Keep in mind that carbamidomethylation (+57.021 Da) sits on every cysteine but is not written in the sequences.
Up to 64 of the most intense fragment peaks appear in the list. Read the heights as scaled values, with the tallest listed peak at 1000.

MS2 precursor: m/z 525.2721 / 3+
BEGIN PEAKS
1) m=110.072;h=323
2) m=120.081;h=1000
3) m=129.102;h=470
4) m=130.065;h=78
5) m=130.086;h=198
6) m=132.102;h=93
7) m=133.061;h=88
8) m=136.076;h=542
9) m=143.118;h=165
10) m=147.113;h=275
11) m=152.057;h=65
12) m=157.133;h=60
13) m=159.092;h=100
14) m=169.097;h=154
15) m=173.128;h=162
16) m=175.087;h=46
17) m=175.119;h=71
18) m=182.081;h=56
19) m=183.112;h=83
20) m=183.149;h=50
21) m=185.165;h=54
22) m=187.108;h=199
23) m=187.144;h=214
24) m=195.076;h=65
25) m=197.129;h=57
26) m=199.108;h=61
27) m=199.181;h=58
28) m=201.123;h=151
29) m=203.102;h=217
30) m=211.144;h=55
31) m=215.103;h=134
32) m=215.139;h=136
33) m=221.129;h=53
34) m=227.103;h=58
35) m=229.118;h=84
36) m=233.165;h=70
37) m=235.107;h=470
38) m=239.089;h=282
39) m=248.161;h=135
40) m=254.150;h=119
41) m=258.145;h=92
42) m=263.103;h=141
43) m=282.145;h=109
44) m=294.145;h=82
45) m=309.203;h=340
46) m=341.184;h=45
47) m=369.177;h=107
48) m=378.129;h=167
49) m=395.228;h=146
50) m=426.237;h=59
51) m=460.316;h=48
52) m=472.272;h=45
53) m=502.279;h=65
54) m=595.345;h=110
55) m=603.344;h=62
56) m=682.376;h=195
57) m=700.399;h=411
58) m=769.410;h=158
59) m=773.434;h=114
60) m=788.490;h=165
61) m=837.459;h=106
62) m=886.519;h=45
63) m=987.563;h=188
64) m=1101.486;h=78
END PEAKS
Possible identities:
#1 VDFDIFHPSLQQK (very likely, 90%)
Monoisotopic mass: 1572.7936 Da
Precursor error: +0.5 ppm
Explained intensity: 36%
Backbone bonds with an ion: 5 of 12
Protein match: NADH dehydrogenase (ubiquinone) complex I, assembly factor 6 (Ndufaf6, A2AIL4)
Protein positions: 304-316
Protein's organism: Mus musculus
Order not shown by the fragments: V1-D2, F3-F6, S9-Q12
Peak annotations:
BEGIN PEAKS
1) m=110.072;h=323 "imm. H"
2) m=120.081;h=1000 "imm. F"
3) m=129.102;h=470 "y1-H2O"
4) m=130.065;h=78 "unknown"
5) m=130.086;h=198 "y1-NH3"
6) m=132.102;h=93 "unknown"
7) m=133.061;h=88 "unknown"
8) m=136.076;h=542 "unknown"
9) m=143.118;h=165 "unknown"
10) m=147.113;h=275 "y1"
11) m=152.057;h=65 "unknown"
12) m=157.133;h=60 "unknown"
13) m=159.092;h=100 "unknown"
14) m=169.097;h=154 "unknown"
15) m=173.128;h=162 "unknown"
16) m=175.087;h=46 "unknown"
17) m=175.119;h=71 "unknown"
18) m=182.081;h=56 "unknown"
19) m=183.112;h=83 "unknown"
20) m=183.149;h=50 "unknown"
21) m=185.165;h=54 "unknown"
22) m=187.108;h=199 "a2"
23) m=187.144;h=214 "unknown"
24) m=195.076;h=65 "unknown"
25) m=197.129;h=57 "unknown"
26) m=199.108;h=61 "unknown"
27) m=199.181;h=58 "unknown"
28) m=201.123;h=151 "unknown"
29) m=203.102;h=217 "unknown"
30) m=211.144;h=55 "unknown"
31) m=215.103;h=134 "b2"
32) m=215.139;h=136 "unknown"
33) m=221.129;h=53 "unknown"
34) m=227.103;h=58 "unknown"
35) m=229.118;h=84 "unknown"
36) m=233.165;h=70 "unknown"
37) m=235.107;h=470 "unknown"
38) m=239.089;h=282 "unknown"
39) m=248.161;h=135 "unknown"
40) m=254.150;h=119 "unknown"
41) m=258.145;h=92 "y2-NH3"
42) m=263.103;h=141 "unknown"
43) m=282.145;h=109 "unknown"
44) m=294.145;h=82 "unknown"
45) m=309.203;h=340 "unknown"
46) m=341.184;h=45 "unknown"
47) m=369.177;h=107 "unknown"
48) m=378.129;h=167 "DFD internal"
49) m=395.228;h=146 "unknown"
50) m=426.237;h=59 "PSLQ internal"
51) m=460.316;h=48 "unknown"
52) m=472.272;h=45 "unknown"
53) m=502.279;h=65 "unknown"
54) m=595.345;h=110 "unknown"
55) m=603.344;h=62 "y5"
56) m=682.376;h=195 "unknown"
57) m=700.399;h=411 "y6"
58) m=769.410;h=158 "unknown"
59) m=773.434;h=114 "unknown"
60) m=788.490;h=165 "unknown"
61) m=837.459;h=106 "y7"
62) m=886.519;h=45 "unknown"
63) m=987.563;h=188 "unknown"
64) m=1101.486;h=78 "unknown"
END PEAKS

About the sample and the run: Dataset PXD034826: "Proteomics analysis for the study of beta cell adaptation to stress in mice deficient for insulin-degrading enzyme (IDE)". Sample from Mus musculus. The digest was prepared with trypsin. Acquisition instrument: timsTOF. Fragment peaks have been charge-reduced to 1+ wherever their charge could be determined.